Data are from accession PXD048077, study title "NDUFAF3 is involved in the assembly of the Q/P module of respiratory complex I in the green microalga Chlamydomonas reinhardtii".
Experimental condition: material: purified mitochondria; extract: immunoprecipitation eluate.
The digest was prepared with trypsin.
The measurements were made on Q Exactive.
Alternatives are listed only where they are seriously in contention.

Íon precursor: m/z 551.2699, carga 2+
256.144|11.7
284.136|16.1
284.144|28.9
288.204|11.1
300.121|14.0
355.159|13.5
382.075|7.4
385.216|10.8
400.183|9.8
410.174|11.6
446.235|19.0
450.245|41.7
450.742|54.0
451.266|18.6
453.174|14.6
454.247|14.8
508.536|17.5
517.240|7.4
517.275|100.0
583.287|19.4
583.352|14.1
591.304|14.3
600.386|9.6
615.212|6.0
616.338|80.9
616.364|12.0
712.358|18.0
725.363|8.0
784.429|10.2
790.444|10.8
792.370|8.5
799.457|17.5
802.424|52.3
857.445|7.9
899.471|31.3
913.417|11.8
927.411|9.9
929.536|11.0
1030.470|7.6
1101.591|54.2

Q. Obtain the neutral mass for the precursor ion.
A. 1100.525 Da, from (m/z − 1.00728) × 2.

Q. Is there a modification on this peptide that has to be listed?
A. None to report.

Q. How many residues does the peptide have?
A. A total of 10 residues.

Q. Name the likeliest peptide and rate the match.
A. SDPWVAEAAR (99%)

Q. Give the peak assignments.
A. b3 300.12, y4 446.24, y8++ 450.25, internal-PWVA 454.25, y5 517.28, internal-PWVAE 583.29, y6 616.34, y7 802.42, y8 899.47, b9 927.41

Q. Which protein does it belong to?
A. Mitochondrial ribosomal protein S17 (CHLRE_07g337800v5, A0A2K3DKB4), residues 142 to 151.